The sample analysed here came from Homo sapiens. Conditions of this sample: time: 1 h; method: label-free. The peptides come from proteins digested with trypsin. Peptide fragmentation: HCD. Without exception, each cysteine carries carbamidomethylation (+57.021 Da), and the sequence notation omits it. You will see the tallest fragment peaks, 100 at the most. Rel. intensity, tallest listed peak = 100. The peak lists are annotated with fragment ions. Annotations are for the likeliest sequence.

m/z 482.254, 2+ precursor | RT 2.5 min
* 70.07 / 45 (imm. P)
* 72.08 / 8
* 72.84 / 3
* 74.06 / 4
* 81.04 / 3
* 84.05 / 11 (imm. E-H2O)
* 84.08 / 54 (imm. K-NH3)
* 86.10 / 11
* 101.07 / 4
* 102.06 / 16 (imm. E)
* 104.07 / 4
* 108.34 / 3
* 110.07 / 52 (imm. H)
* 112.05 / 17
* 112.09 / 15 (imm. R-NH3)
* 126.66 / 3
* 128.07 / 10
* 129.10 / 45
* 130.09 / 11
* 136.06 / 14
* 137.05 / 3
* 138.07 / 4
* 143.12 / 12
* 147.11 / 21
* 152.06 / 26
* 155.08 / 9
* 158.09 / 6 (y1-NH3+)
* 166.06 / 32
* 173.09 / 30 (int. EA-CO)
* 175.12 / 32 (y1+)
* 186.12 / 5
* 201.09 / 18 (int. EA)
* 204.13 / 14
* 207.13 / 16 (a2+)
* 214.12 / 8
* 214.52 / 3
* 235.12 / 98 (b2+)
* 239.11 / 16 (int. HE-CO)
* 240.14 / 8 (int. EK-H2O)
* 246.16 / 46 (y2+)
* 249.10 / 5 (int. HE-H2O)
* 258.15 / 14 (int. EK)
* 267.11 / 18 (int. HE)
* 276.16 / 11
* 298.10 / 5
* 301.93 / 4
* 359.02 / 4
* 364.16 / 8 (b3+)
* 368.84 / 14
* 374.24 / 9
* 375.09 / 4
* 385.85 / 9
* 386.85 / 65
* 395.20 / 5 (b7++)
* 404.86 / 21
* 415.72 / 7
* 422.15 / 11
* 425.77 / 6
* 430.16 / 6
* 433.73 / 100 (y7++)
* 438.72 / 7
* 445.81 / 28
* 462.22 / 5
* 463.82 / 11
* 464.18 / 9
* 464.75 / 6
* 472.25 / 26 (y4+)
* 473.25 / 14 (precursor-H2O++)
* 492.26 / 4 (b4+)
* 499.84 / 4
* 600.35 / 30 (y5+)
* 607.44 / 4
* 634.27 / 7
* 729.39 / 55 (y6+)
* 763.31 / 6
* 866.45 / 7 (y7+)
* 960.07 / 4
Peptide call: PHEKPEAR
Probability: 98%
Not ruled out: none
Modifications: none | Molecular formula: C41H66N14O13 | Bond coverage: 6 of 7 | From protein: La-related protein 4 (LARP4, Q71RC2) | Protein positions: 664-671 | Species: Homo sapiens | Observed mass: 962.493 Da